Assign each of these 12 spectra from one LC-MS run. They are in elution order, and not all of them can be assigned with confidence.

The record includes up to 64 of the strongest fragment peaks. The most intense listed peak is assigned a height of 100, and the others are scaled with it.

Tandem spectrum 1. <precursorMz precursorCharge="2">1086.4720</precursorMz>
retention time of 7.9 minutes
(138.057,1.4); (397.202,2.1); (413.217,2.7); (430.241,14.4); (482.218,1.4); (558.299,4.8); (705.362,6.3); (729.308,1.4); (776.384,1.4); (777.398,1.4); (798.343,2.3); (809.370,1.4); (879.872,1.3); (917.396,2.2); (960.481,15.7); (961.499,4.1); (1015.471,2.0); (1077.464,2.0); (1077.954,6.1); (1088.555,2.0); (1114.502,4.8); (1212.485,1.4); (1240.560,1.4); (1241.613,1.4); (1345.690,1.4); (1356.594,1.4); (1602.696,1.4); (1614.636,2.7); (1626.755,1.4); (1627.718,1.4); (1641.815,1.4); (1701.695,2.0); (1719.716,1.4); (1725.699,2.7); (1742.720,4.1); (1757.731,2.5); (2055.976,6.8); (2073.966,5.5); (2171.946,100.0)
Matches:
  IATEGPC[Carbamidomethyl]STS[Phospho]QPSAFQPSAR	75%
  IATEGPC[Carbamidomethyl]ST[Phospho]SQPSAFQPSAR	10%
Fragment ions (first sequence): prec at 2171.946, y9 at 960.481, y4 at 430.241, y6 at 705.362, prec-NH3(2+) at 1077.954, b11-H3PO4 at 1114.502, y5 at 558.299, b16 at 1742.720, y4-NH3 at 413.217, b15 at 1614.636, b16-NH3 at 1725.699, y16 at 1757.731, b8-H2O at 798.343, b9 at 917.396, b4-H2O at 397.202, prec-H2O(2+) at 1077.464, y10 at 1088.555, y12 at 1356.594

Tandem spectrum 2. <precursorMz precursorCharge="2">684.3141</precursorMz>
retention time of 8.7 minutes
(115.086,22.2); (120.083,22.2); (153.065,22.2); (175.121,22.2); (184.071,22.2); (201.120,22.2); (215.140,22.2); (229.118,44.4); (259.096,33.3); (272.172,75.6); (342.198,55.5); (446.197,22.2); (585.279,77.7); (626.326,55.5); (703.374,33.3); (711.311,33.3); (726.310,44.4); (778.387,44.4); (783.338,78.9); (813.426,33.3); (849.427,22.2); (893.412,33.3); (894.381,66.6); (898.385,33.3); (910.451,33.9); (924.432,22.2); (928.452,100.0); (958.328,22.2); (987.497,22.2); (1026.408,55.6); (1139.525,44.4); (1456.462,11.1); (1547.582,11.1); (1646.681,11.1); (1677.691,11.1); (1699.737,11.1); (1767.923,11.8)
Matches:
  IDIDQGSLSS[Phospho]PR	85%
  IDIDQGSLS[Phospho]SPR	10%
Bonds covered: 6 of 11
Fragment ions (first sequence): y9-H3PO4 at 928.452, y7 at 783.338, b5 at 585.279, y2 at 272.172, y8-NH3 at 894.381, y9 at 1026.408, b3 at 342.198, b2 at 229.118, y6 at 726.310, y10 at 1139.525, y8-H3PO4 at 813.426, y1 at 175.121, a2 at 201.120

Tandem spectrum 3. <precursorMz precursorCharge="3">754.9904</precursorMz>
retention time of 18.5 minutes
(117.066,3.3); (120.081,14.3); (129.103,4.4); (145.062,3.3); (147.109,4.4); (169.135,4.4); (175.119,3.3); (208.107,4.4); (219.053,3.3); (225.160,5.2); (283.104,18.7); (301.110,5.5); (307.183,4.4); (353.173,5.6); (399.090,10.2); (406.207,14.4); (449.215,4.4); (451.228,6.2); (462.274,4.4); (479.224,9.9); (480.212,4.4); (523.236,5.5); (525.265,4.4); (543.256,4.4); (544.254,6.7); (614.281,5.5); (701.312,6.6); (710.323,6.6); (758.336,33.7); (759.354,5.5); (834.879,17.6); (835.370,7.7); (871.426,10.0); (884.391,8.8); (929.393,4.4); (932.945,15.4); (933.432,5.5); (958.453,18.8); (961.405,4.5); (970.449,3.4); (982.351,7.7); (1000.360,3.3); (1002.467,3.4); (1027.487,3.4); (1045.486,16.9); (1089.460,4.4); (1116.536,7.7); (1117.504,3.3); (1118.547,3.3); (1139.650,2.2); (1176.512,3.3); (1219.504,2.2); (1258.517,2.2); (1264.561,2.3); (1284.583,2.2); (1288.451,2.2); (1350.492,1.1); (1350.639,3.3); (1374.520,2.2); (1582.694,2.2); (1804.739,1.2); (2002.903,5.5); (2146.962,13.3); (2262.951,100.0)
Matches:
  SGSS[Phospho]PVSSGSSFASSLGSAHGSDK	75%
  SGS[Phospho]SPVSSGSSFASSLGSAHGSDK	20%
Fragment ions (first sequence): prec at 2262.951, y8 at 758.336, y10 at 958.453, y18(2+) at 834.879, y11 at 1045.486, y20(2+) at 932.945, imm. F at 120.081, b4 at 399.090, y9 at 871.426, b11-H2O at 982.351, y12 at 1116.536, y15-H2O(2+) at 710.323, y7 at 701.312, b4-H3PO4 at 301.110, y6 at 614.281, y1-H2O at 129.103, y5 at 543.256, b20(2+) at 929.393, y11-H2O at 1027.487, a2 at 117.066, b2 at 145.062, b11 at 1000.360, y14 at 1350.639, b15-H2O at 1374.520

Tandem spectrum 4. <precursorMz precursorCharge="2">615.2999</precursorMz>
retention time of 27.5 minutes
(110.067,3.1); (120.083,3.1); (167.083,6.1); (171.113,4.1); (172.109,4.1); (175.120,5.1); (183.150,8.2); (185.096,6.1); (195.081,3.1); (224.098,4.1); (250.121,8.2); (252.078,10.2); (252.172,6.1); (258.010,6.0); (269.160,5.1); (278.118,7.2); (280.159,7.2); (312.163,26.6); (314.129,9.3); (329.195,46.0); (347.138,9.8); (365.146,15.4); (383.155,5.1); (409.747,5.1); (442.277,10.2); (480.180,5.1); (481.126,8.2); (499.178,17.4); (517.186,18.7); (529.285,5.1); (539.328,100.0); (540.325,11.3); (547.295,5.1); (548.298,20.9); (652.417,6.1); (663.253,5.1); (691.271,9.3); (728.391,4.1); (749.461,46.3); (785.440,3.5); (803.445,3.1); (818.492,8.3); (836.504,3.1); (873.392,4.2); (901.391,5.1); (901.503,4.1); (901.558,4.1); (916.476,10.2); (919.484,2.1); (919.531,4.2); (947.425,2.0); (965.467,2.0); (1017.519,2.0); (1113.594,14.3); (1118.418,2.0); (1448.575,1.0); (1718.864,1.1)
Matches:
  DPTS[Phospho]PIPIPGR	99%
Bonds covered: 8 of 10
Fragment ions: y5 at 539.328, y7 at 749.461, y3 at 329.195, y3-NH3 at 312.163, y4 at 442.277, y8 at 916.476, b3 at 314.129, b6 at 691.271, y8-H3PO4 at 818.492, b4 at 481.126, y6 at 652.417, y1 at 175.120, b4-H3PO4 at 383.155, y8-H3PO4(2+) at 409.747, b8 at 901.391, y9-H3PO4 at 919.531, b8-H3PO4 at 803.445, y9 at 1017.519

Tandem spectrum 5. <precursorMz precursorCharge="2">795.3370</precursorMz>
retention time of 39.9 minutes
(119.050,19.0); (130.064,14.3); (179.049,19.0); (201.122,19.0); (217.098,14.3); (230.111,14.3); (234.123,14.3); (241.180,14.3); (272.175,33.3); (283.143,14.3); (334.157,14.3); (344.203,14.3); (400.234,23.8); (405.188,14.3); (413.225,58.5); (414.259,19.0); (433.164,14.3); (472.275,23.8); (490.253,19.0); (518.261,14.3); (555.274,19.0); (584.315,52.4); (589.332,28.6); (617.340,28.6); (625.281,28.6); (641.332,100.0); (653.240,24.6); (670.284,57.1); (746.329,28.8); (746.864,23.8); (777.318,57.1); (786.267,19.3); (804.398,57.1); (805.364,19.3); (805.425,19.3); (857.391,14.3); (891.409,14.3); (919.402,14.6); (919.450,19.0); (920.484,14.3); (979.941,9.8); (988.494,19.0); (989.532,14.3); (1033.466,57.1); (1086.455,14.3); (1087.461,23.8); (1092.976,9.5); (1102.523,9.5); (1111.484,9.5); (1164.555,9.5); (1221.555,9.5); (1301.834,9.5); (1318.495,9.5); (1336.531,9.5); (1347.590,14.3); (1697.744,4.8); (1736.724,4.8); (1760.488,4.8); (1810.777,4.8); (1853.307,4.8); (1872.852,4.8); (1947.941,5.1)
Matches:
  ELS[Phospho]FNDYGPSGAPR	99%
Bonds covered: 6 of 13
Fragment ions: y7 at 641.332, y8 at 804.398, y10 at 1033.466, y6 at 584.315, y2 at 272.175, y12-H3PO4(2+) at 625.281, y4 at 400.234, b6 at 786.267, b12 at 1318.495

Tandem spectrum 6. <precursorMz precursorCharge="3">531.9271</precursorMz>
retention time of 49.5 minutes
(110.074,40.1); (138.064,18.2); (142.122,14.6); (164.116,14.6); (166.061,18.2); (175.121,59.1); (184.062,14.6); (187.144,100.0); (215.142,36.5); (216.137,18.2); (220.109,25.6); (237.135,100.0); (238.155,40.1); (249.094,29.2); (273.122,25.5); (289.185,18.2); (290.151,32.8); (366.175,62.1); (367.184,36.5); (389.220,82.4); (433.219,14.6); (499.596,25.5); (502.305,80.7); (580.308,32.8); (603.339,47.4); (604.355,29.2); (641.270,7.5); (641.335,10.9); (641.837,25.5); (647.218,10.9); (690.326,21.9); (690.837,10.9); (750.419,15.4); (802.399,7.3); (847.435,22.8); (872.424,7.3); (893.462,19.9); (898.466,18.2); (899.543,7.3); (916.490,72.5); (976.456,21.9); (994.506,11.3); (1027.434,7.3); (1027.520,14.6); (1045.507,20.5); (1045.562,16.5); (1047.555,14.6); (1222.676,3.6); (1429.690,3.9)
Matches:
  TIVHEPS[Phospho]FTLVDR	99%
Bonds covered: 8 of 12
Fragment ions: a2 at 187.144, internal VH at 237.135, y3 at 389.220, y4 at 502.305, y8-H3PO4 at 916.490, y1 at 175.121, y5 at 603.339, imm. H at 110.074, b2 at 215.142, y2 at 290.151, b5 at 580.308, y2-NH3 at 273.122, y11(2+) at 690.326, b8-H3PO4 at 893.462, y6 at 750.419, b9-H3PO4 at 994.506, y11-H3PO4(2+) at 641.335

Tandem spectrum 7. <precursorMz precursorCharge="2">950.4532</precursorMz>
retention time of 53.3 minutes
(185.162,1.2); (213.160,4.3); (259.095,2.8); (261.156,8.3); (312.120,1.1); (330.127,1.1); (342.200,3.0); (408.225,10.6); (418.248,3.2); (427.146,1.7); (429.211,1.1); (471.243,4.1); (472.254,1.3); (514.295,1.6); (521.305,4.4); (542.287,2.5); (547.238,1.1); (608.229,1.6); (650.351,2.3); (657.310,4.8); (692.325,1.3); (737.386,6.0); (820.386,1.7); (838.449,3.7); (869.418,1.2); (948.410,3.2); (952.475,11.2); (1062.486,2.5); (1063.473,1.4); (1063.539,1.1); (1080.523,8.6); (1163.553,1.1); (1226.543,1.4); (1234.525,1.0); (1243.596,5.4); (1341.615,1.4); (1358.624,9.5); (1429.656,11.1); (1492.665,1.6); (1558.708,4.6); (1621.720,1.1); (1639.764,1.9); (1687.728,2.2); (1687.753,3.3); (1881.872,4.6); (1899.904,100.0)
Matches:
  LVEEADYQNTSELFGGK	99%
Bonds covered: 13 of 16
Fragment ions: prec at 1899.904, y9 at 952.475, y13 at 1429.656, y4 at 408.225, y12 at 1358.624, y10 at 1080.523, y3 at 261.156, y7 at 737.386, y11 at 1243.596, b6 at 657.310, y14 at 1558.708, y5 at 521.305, b2 at 213.160, b4 at 471.243, y15 at 1687.753, b3 at 342.200, internal EE at 259.095, b5 at 542.287, b9 at 1062.486, y6 at 650.351, b14 at 1639.764, b7 at 820.386, b13 at 1492.665, y12-NH3 at 1341.615, a2 at 185.162, b14-H2O at 1621.720, internal EEA-H2O at 312.120, internal EEA at 330.127

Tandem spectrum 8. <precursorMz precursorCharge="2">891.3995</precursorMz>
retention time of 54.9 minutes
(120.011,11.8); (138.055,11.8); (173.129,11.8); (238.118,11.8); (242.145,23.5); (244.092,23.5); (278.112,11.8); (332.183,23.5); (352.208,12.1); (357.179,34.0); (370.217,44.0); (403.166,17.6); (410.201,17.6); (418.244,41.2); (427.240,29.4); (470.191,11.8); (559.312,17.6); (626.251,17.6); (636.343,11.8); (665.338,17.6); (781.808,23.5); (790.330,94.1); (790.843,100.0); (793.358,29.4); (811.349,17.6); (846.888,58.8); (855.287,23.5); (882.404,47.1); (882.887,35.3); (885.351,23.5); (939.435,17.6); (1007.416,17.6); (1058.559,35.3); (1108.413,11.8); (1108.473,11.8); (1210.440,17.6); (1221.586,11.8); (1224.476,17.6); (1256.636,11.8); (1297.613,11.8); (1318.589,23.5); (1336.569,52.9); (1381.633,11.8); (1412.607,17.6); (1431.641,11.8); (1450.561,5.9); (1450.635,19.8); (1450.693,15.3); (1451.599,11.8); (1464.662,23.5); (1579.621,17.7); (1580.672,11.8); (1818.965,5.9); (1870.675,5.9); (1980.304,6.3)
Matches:
  QLQGPGTS[Phospho]SATDLNELA	50%
  QLQGPGTSS[Phospho]ATDLNELA	30%
  QLQGPGT[Phospho]SSATDLNELA	10%
Fragment ions (first sequence): b13 at 1336.569, prec-H2O(2+) at 882.404, prec-NH3(2+) at 882.887, internal LNE at 357.179, b2 at 242.145, y3 at 332.183, b13-H2O at 1318.589, b14 at 1450.635, b4-NH3 at 410.201, y5 at 559.312, b7-NH3 at 665.338, b10 at 1007.416, y14 at 1412.607, b11 at 1108.473

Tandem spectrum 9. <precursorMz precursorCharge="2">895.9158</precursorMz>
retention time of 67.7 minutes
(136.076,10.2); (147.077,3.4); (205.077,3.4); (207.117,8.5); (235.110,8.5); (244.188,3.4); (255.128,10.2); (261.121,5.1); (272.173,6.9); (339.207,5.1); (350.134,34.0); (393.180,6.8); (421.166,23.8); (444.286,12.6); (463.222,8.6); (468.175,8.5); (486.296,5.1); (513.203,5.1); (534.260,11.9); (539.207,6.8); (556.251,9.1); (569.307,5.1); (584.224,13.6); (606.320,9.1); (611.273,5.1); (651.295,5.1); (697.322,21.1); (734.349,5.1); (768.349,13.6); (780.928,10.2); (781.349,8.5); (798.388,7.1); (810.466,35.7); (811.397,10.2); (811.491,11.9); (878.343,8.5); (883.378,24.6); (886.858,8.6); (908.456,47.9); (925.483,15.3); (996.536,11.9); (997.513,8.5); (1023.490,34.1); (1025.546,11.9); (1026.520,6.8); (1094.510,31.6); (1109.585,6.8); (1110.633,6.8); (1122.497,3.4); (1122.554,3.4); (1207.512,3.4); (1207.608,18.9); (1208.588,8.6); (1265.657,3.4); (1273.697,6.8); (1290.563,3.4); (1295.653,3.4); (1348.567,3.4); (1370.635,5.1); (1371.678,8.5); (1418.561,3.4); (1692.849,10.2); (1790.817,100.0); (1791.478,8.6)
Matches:
  AYDAYLADPSLS[Phospho]PSLK	95%
Bonds covered: 10 of 15
Fragment ions: prec at 1790.817, y8 at 908.456, y8-H3PO4 at 810.466, y9 at 1023.490, b3 at 350.134, y10 at 1094.510, b8 at 883.378, b4 at 421.166, b6 at 697.322, y11 at 1207.608, y9-H3PO4 at 925.483, b5 at 584.224, b7 at 768.349, y4 at 444.286, y10-H3PO4 at 996.536, imm. Y at 136.076, y7 at 811.397, a2 at 207.117, b2 at 235.110, y5 at 611.273, y12 at 1370.635

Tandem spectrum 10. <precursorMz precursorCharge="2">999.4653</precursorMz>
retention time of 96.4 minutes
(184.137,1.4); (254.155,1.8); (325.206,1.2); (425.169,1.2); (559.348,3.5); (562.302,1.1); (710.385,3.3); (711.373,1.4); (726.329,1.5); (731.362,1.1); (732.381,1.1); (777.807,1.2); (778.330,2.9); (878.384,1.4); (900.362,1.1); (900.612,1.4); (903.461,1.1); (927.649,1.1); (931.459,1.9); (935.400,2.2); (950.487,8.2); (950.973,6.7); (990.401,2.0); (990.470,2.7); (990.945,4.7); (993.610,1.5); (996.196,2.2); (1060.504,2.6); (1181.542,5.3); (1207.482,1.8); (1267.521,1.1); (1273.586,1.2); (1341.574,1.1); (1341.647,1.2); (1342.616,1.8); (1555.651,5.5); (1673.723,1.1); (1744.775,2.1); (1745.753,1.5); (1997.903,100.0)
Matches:
  RPAPPPDAEEPDS[Phospho]PTTIK	85%
Bonds covered: 7 of 17
Fragment ions: prec at 1997.903, prec-H3PO4(2+) at 950.487, prec-NH3(2+) at 990.945, y5 at 559.348, prec-H2O(2+) at 990.470, b10 at 1060.504, y16 at 1744.775, b9 at 931.459, y6 at 726.329, a9 at 903.461, y11 at 1267.521, y15 at 1673.723

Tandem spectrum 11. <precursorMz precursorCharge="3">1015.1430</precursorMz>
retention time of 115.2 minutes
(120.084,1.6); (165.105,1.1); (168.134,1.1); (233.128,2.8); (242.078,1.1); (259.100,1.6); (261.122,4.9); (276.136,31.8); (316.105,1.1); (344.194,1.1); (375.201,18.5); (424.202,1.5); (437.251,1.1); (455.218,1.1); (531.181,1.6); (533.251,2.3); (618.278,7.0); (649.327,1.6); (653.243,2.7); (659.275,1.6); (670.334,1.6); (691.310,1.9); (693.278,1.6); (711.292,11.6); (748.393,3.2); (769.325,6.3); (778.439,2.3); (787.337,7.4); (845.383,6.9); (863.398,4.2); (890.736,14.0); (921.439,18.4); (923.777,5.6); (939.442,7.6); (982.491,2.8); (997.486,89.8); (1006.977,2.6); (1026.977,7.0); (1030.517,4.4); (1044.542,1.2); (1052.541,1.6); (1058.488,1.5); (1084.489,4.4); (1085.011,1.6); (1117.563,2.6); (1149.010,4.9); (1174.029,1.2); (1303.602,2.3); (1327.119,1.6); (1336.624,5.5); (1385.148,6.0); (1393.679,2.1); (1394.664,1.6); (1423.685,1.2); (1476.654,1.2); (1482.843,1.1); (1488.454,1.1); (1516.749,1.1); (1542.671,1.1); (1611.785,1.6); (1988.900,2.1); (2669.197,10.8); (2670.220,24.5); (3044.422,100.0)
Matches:
  FQVPYLEDPNTGAAM[Oxidation]FESHDIVEYVR	90%
Bonds covered: 8 of 25
Fragment ions: b2 at 276.136, y23 isotope at 2670.220, b3 at 375.201, y23 at 2669.197, y8 at 1030.517, b6 at 748.393, y9 at 1117.563, y6 at 778.439, y11 at 1393.679, y3 at 437.251

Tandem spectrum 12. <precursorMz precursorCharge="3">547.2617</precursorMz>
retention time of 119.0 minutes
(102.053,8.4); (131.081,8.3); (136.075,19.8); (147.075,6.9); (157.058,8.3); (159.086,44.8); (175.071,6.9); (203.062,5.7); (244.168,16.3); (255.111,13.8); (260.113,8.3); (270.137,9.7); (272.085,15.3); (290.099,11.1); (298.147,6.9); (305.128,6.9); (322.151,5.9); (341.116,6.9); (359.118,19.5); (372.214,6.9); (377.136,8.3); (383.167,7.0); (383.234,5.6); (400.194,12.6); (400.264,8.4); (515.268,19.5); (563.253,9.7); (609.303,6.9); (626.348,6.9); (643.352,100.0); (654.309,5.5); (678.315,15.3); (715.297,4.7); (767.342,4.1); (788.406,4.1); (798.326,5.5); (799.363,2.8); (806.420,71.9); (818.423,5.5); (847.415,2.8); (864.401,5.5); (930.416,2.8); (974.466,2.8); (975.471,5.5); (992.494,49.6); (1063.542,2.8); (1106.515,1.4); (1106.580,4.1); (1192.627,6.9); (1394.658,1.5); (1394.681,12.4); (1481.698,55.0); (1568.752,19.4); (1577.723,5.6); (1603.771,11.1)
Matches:
  ASSSDSIWYGADRPK	99%
Bonds covered: 9 of 14
Fragment ions: y6 at 643.352, y7 at 806.420, y13 at 1481.698, y8 at 992.494, imm. Y at 136.075, y14 at 1568.752, y2 at 244.168, internal GADR at 400.194, y12 at 1394.681, internal SSD at 290.099, y3 at 400.264, a2 at 131.081, internal SS at 175.071, y10 at 1192.627, y3-NH3 at 383.234, y8-NH3 at 975.471, y7-H2O at 788.406, y8-H2O at 974.466

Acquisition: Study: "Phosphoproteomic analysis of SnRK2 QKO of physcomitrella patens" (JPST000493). Conditions of this sample: organism: Physcomitrella patens. Proteins were proteolysed with trypsin. What were the spectra measured on? TripleTOF 5600.